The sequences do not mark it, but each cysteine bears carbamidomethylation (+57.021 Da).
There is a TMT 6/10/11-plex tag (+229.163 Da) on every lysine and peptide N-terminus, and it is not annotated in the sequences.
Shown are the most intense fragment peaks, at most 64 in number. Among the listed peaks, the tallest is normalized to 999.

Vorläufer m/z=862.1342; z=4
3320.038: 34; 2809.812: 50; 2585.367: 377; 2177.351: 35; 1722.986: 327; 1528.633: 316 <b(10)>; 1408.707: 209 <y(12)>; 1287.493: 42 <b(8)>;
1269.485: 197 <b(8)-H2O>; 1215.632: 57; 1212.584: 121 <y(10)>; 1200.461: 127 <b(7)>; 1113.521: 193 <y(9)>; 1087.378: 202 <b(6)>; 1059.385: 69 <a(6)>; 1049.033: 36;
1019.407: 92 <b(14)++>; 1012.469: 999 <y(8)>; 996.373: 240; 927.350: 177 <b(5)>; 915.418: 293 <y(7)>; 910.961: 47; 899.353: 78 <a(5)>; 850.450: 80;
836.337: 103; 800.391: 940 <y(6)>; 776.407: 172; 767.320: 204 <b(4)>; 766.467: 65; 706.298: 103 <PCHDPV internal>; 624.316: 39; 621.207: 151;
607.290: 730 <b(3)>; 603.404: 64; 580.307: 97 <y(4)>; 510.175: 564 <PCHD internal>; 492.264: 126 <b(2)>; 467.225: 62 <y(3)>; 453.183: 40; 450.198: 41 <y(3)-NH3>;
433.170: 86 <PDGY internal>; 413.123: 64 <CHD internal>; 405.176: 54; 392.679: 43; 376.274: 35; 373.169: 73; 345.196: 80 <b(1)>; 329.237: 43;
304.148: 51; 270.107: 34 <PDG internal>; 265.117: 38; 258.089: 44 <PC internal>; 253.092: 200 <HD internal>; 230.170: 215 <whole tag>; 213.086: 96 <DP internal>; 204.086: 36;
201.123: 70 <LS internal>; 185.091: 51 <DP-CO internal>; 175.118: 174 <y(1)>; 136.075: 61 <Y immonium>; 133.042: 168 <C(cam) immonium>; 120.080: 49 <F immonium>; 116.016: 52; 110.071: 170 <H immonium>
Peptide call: DFDCCCLSLQPCHDPVVTPDGYLYER
Chance of being right: 99%
Lower-ranked matches: -
Modifications: only the fixed ones
Formula: C145[13C]4H222N37[15N]O48S4
Theoretical neutral mass: 3444.5086 Da
Precursor error: -0.3 ppm
Intensity explained: 76%
Cleavages seen: 18 of 25
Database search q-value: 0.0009
Protein's organism: Homo sapiens
Neutral mass: 3444.508 Da

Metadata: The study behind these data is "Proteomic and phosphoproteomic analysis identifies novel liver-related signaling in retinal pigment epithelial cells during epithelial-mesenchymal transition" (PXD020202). The sample analysed here came from Homo sapiens. Sample details: strain: hiPSC-derived retinal pigment epithelium (from IMR-90 fibroblast iPSCs); material: cells. Digestion protease: trypsin. The mass spectrometer used for acquisition was Q Exactive. Fragment peaks have been charge-reduced to 1+ wherever their charge could be determined.